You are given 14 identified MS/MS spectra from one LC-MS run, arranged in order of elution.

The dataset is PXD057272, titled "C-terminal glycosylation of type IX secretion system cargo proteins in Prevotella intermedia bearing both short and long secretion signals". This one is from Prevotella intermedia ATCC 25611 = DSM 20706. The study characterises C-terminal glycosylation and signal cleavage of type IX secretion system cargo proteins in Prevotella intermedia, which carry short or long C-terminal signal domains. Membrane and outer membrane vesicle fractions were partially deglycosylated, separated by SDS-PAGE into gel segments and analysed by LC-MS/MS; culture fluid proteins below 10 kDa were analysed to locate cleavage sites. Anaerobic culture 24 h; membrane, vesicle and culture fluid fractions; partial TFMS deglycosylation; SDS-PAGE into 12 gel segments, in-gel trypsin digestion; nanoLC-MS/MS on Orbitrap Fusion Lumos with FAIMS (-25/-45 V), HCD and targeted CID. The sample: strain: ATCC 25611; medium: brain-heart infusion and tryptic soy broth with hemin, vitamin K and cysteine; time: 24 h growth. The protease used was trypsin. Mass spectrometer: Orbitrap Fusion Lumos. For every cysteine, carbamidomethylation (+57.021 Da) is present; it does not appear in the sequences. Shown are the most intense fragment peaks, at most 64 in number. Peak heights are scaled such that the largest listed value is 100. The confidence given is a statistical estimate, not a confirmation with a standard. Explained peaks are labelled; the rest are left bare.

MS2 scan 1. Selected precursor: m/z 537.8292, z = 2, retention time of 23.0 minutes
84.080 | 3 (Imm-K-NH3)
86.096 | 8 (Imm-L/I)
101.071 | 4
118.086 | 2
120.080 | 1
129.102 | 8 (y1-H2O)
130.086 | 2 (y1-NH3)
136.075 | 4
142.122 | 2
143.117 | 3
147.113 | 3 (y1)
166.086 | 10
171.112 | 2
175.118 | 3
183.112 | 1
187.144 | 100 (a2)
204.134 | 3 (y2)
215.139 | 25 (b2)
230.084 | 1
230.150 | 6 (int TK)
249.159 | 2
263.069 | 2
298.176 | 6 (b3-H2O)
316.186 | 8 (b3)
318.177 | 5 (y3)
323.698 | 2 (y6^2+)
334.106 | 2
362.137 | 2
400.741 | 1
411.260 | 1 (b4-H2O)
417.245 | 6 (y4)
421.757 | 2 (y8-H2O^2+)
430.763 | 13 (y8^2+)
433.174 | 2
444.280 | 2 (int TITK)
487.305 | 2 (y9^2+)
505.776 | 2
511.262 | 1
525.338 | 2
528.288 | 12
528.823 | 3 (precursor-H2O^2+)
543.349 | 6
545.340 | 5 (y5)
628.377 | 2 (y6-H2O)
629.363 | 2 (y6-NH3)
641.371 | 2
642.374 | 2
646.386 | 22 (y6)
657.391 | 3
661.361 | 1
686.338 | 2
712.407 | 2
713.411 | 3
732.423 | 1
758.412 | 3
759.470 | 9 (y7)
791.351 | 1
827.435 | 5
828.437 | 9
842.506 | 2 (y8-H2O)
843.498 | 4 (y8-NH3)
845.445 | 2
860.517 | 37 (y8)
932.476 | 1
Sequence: TITITKVNGK
Match confidence: 99%
Share of listed intensity explained: 73%; Bonds covered: 9 of 9
Probably co-isolated: VM[Oxidation]DAIPQQR/2 at m/z 537.27, with y1 175.118, b3 362.137, b4 433.174, y4 528.288, y5 641.371, y6 712.407, y7 827.435

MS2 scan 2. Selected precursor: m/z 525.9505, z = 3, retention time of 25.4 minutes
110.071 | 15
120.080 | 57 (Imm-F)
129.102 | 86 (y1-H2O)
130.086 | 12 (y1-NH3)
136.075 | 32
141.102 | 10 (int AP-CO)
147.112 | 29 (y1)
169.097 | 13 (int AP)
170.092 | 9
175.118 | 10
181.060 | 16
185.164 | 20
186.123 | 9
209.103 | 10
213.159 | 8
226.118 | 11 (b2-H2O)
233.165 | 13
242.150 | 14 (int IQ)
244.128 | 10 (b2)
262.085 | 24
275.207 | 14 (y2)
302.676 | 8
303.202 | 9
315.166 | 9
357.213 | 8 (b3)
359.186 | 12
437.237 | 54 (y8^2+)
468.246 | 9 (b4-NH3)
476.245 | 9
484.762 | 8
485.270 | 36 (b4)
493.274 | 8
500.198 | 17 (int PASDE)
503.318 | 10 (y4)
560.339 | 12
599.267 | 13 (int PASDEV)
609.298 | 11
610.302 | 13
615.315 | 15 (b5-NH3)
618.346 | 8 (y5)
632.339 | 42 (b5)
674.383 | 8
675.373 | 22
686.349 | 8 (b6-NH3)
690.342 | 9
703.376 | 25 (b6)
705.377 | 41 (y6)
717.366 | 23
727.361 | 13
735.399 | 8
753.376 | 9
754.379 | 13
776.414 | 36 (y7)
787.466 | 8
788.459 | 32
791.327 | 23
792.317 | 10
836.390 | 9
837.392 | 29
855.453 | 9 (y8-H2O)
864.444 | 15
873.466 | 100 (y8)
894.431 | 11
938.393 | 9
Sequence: DKIQFAPASDEVKK
Match confidence: 99%
Share of listed intensity explained: 57%; Bonds covered: 11 of 13
Probably co-isolated: NM[Oxidation]LNTGVGVK/2 at m/z 524.78, with b2 262.085, y3 303.202, y6 560.339, y7 674.383, y8 787.466

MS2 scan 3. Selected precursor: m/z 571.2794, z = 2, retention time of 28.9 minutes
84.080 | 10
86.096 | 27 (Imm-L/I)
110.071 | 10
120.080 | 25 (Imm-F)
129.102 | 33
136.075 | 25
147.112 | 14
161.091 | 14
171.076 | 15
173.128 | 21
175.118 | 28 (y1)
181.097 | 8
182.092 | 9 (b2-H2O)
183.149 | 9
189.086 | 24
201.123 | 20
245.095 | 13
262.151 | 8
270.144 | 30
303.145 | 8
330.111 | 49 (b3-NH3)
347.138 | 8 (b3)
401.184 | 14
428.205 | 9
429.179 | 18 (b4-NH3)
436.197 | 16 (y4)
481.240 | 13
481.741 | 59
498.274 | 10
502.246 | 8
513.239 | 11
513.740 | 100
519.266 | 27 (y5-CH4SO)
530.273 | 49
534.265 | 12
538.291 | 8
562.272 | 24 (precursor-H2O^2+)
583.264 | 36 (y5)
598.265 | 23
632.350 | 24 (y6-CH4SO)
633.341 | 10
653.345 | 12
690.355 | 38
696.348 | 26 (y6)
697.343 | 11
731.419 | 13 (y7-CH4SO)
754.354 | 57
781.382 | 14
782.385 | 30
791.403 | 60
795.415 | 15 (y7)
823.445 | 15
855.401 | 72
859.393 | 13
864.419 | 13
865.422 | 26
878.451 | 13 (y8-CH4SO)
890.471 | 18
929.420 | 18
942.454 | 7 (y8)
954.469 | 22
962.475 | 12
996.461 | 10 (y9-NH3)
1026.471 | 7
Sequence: QAM[Oxidation]VIFGGM[Oxidation]R
Match confidence: 99%
Share of listed intensity explained: 27%; Bonds covered: 6 of 9
Probably co-isolated: STVTGVEM[Oxidation]FR/2 at m/z 571.78, with b2 189.086, y4 598.265, y6 754.354, y7 855.401, y8 954.469

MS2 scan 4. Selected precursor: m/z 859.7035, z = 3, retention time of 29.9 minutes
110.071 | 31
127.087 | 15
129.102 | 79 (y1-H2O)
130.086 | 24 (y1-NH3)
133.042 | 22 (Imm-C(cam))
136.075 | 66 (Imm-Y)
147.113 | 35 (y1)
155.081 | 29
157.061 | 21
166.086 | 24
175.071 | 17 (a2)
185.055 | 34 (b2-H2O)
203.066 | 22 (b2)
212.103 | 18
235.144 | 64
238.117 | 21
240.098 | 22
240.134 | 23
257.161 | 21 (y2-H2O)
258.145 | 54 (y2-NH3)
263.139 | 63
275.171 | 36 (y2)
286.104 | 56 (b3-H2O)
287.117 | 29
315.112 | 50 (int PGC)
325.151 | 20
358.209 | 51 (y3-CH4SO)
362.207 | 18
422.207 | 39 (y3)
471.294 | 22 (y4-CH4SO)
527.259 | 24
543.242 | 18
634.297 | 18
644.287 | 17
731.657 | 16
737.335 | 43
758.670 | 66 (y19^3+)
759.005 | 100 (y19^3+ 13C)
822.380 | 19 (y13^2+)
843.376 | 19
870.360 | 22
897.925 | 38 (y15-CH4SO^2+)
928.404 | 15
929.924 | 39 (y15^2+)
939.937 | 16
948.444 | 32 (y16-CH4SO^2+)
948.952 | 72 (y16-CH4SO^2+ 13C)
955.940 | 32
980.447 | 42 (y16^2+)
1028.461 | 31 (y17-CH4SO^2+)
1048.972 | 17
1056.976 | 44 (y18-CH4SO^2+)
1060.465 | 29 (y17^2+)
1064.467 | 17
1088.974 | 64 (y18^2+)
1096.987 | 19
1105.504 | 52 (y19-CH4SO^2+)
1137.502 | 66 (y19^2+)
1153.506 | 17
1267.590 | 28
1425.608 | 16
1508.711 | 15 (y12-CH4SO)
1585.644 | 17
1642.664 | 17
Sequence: DSTPGCTSQACSLRDNYELM[Oxidation]QK
Match confidence: 90%
Share of listed intensity explained: 63%; Bonds covered: 10 of 21

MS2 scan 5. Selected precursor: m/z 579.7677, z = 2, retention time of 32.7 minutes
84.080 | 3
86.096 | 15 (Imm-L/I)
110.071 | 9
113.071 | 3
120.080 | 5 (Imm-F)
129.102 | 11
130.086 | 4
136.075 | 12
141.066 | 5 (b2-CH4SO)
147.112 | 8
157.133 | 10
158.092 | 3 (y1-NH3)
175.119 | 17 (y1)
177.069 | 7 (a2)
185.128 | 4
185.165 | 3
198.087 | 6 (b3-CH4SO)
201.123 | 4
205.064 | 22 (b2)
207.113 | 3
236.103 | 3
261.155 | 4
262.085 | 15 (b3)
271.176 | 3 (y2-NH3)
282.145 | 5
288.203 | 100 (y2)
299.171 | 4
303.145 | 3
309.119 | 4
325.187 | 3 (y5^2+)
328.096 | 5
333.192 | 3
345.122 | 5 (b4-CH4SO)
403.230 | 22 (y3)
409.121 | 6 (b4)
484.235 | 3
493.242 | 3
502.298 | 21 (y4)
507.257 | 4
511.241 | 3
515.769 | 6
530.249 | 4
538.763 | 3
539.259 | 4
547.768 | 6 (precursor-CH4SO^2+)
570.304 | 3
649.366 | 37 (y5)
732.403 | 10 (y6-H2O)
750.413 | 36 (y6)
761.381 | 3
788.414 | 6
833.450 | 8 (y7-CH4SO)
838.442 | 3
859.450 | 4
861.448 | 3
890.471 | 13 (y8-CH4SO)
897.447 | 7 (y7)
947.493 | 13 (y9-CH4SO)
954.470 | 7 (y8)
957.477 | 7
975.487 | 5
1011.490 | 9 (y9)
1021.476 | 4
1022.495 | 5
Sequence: M[Oxidation]GGM[Oxidation]TFVDLR
Match confidence: 99%
Share of listed intensity explained: 70%; Bonds covered: 9 of 9

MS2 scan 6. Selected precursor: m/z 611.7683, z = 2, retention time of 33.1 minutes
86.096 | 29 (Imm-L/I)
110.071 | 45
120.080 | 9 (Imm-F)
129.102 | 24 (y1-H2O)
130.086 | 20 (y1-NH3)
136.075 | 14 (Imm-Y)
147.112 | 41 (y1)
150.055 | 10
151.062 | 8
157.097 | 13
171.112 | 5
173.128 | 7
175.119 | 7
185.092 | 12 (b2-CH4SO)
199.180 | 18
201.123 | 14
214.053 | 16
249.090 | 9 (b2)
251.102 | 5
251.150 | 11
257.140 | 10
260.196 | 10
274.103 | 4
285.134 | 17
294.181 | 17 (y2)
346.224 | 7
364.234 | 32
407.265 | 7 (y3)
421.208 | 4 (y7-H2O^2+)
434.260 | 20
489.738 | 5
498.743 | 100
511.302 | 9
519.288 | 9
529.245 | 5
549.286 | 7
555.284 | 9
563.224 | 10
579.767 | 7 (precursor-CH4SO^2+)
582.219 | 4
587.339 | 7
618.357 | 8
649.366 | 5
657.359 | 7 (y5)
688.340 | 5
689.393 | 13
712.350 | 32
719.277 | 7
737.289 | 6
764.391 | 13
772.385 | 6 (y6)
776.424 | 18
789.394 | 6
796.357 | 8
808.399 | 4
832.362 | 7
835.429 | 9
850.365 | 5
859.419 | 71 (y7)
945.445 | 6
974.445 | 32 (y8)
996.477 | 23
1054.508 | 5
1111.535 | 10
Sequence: TM[Oxidation]DSDSYLFK
Match confidence: 99%
Share of listed intensity explained: 34%; Bonds covered: 7 of 9
Probably co-isolated: LLHFYDSSIK/2 at m/z 611.83, with y2 260.196, b3 364.234, y4 434.260, b4 511.302, y5 549.286, y6 712.350, b6 789.394, y8 996.477

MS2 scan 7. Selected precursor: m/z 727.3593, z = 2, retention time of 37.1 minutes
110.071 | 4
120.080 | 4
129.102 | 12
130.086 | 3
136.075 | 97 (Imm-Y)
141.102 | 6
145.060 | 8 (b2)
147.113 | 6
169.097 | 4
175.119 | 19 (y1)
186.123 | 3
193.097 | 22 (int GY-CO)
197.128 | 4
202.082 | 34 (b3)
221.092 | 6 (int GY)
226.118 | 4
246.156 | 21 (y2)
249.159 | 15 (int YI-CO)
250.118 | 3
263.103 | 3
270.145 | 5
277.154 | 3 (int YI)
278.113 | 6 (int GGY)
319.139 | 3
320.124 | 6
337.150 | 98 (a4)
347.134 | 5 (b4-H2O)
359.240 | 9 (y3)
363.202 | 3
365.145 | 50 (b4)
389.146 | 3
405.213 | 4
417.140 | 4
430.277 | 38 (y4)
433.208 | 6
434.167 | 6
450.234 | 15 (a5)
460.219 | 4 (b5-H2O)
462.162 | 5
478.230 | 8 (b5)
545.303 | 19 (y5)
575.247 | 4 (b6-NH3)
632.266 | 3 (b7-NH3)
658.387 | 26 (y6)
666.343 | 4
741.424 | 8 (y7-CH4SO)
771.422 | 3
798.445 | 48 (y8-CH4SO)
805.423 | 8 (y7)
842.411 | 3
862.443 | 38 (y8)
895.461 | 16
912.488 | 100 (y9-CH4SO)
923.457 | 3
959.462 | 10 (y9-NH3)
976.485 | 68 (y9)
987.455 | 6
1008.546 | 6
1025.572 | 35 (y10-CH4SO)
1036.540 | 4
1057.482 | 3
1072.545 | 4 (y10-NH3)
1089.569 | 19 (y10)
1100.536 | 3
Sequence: SGGYINGM[Oxidation]LDAIAR
Match confidence: 99%
Share of listed intensity explained: 85%; Bonds covered: 12 of 13

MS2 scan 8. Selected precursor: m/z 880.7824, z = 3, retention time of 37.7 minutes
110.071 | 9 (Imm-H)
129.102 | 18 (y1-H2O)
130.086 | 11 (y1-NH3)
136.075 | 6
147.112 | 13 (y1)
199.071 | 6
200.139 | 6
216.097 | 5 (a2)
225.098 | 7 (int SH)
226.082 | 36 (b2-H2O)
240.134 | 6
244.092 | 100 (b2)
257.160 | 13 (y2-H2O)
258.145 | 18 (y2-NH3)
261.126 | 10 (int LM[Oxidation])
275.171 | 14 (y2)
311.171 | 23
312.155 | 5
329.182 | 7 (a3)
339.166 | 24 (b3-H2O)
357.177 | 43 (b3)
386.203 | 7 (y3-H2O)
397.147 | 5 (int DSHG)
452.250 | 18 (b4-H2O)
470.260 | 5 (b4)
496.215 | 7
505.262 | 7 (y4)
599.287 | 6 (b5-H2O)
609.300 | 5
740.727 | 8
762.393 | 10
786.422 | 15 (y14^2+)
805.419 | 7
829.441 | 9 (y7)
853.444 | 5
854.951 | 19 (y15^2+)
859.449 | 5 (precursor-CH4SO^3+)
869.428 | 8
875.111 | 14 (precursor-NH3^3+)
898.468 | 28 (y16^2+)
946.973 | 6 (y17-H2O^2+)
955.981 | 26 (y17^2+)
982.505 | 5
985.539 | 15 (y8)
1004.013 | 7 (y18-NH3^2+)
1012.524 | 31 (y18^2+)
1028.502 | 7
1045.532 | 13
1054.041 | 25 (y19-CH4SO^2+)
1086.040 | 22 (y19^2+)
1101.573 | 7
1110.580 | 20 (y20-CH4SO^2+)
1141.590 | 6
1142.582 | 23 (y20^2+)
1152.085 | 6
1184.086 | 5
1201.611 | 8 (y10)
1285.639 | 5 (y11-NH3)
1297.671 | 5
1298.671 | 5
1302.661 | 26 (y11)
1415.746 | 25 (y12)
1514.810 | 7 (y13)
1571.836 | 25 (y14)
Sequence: ENILM[Oxidation]LDSHGVITTDRPNLTEQK
Match confidence: 99%
Share of listed intensity explained: 82%; Bonds covered: 17 of 22

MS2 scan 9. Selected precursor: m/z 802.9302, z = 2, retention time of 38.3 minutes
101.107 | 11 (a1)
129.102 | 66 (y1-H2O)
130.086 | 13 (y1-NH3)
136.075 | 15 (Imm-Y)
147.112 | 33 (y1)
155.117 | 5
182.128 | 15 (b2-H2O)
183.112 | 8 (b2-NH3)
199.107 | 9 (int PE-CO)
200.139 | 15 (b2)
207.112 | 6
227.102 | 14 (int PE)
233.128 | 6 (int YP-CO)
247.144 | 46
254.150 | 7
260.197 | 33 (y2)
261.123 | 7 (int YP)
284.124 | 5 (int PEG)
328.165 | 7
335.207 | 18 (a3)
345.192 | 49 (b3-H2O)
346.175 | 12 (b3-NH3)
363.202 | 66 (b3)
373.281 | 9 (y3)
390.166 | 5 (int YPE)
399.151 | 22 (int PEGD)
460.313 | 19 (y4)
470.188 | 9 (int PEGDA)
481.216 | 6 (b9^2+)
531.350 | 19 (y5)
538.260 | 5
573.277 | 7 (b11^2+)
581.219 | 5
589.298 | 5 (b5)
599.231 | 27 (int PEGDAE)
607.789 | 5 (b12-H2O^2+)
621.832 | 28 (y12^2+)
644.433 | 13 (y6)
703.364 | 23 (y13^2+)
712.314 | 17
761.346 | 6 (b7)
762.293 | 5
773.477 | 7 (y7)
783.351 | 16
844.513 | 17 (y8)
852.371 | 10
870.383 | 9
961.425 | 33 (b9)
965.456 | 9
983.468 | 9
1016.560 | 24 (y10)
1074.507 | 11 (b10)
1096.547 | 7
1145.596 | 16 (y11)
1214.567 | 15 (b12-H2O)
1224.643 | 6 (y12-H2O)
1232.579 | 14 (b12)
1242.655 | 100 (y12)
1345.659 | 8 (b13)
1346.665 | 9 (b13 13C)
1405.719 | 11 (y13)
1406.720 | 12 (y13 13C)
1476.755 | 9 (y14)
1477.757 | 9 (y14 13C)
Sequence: KAYPEGDAEIASLLK
Match confidence: 99%
Share of listed intensity explained: 85%; Bonds covered: 13 of 14

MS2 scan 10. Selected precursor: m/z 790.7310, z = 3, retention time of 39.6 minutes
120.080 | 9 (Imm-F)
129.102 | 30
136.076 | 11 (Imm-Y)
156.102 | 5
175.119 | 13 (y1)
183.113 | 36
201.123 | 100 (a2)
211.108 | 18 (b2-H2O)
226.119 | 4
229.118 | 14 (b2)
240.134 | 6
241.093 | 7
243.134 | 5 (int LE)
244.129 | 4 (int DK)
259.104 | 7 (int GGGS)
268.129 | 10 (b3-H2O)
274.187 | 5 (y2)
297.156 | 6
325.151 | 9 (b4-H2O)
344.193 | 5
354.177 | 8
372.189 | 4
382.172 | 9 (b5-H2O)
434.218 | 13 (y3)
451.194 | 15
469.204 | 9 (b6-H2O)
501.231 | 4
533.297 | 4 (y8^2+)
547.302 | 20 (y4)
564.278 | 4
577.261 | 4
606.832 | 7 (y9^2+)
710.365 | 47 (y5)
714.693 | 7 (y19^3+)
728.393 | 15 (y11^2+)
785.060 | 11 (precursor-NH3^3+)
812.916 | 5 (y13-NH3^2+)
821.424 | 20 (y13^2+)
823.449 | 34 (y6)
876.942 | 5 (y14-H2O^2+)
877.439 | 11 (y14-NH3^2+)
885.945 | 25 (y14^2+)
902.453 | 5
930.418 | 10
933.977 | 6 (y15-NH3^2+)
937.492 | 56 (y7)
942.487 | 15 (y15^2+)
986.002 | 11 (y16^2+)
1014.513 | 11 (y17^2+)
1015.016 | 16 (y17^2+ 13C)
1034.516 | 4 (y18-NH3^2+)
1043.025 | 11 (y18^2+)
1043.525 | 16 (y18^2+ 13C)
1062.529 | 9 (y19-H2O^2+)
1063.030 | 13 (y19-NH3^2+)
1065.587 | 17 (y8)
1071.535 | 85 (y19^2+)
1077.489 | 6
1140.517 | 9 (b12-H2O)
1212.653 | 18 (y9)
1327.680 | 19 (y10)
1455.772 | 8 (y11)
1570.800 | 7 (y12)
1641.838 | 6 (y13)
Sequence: EVGGGSLEADKDFKNLYLCVR
Match confidence: 99%
Share of listed intensity explained: 83%; Bonds covered: 19 of 20

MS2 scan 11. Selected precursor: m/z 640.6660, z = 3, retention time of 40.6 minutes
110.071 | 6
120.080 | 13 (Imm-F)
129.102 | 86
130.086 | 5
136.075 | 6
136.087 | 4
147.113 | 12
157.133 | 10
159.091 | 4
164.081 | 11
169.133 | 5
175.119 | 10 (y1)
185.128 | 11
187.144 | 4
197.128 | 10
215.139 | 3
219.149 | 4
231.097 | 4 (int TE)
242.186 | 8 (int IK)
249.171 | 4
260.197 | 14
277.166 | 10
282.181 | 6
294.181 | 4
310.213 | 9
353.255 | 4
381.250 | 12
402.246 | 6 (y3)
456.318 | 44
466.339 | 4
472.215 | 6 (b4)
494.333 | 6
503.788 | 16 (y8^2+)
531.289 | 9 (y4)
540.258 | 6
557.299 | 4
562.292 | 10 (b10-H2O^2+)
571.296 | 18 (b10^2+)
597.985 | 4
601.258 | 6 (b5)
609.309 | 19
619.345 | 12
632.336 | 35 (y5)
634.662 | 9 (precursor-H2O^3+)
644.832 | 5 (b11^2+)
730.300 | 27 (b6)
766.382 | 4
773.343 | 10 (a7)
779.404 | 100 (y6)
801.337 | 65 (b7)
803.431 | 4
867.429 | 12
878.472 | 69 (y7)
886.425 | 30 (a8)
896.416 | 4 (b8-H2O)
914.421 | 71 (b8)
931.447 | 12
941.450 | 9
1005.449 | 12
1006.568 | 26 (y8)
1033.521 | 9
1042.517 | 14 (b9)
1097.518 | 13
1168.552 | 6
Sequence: ERADEEAIKVFTENLR
Match confidence: 99%
Share of listed intensity explained: 58%; Bonds covered: 11 of 15
Probably co-isolated: IATETM[Oxidation]PDFIK/2 at m/z 641.32, with y1 147.113, b2 185.128, y2 260.197, y5 619.345, y6 766.382, y7 867.429, y9 1097.518, y10 1168.552

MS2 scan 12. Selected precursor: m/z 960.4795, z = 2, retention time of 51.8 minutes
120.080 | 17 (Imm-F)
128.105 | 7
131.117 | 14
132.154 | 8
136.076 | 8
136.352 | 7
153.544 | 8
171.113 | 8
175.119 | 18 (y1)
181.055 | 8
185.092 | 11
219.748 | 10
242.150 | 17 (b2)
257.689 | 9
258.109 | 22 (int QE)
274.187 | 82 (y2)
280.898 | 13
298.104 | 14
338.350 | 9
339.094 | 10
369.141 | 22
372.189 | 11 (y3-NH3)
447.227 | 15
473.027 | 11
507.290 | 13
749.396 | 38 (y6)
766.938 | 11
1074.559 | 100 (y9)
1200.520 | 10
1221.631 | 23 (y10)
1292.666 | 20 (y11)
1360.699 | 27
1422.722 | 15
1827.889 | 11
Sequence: IQEGAEAFPLDNVFDVR
Match confidence: 90%
Share of listed intensity explained: 56%; Bonds covered: 7 of 16

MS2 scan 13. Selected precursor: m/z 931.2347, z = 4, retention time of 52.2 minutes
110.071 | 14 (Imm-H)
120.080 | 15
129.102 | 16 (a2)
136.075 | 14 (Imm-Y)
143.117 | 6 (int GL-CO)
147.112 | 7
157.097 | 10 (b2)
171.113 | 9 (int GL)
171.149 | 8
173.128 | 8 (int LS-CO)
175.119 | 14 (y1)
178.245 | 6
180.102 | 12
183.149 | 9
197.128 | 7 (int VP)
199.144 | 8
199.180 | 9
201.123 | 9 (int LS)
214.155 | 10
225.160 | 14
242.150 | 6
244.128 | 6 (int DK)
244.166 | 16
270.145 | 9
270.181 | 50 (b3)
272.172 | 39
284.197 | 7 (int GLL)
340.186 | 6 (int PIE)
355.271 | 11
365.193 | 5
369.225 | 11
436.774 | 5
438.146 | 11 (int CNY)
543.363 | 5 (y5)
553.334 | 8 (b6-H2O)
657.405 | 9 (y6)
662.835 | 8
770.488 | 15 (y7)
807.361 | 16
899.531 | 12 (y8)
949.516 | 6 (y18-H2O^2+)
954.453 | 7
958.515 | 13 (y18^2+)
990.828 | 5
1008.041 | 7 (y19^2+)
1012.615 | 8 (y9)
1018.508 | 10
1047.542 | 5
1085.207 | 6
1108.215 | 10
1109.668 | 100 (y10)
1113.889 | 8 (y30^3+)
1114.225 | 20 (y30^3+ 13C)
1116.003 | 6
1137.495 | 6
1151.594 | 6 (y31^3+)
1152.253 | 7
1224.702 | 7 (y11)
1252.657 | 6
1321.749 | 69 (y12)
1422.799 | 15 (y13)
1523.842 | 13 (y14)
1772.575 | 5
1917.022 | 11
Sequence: VGLLSTVCNYIDDKEVPASHTTPDPIELNALLAR
Match confidence: 90%
Share of listed intensity explained: 62%; Bonds covered: 16 of 33

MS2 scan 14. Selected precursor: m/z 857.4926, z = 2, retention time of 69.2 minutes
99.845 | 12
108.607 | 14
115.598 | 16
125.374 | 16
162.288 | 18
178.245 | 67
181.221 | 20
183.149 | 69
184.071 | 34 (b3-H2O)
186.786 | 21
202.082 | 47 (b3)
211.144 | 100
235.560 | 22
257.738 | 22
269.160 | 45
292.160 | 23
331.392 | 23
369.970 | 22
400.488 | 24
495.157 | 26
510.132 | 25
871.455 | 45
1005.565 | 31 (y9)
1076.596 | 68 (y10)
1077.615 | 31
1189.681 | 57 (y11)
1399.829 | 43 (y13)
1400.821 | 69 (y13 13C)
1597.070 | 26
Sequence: GGSIPIIAAFEEILGVK
Match confidence: 90%
Share of listed intensity explained: 34%; Bonds covered: 5 of 16